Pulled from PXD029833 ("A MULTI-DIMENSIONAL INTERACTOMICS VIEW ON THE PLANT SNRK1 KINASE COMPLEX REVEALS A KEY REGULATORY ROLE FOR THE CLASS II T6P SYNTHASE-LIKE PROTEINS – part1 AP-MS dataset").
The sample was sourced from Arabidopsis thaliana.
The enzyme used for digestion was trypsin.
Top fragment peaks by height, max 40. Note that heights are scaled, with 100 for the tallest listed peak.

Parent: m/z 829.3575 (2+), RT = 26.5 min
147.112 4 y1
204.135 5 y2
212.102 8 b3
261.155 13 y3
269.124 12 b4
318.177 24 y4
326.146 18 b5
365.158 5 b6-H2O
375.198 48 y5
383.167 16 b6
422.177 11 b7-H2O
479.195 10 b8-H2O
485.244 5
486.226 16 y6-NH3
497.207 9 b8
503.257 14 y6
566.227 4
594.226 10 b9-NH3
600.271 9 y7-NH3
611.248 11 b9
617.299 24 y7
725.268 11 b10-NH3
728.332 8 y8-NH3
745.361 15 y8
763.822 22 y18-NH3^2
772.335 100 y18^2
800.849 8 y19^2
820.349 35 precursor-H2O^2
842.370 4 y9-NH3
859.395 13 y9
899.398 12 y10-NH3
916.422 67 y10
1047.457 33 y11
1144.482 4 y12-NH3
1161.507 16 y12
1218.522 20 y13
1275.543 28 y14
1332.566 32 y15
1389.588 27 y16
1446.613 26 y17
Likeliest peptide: GGPGGGGGNMGNQNQGGGGK, high
Monoisotopic mass: 1656.7023 Da | Precursor error: -1.1 ppm | Share of listed intensity explained: 99% | Bond coverage: 19 of 19 | Measured neutral mass: 1656.700 Da | Residues the ladder does not order: none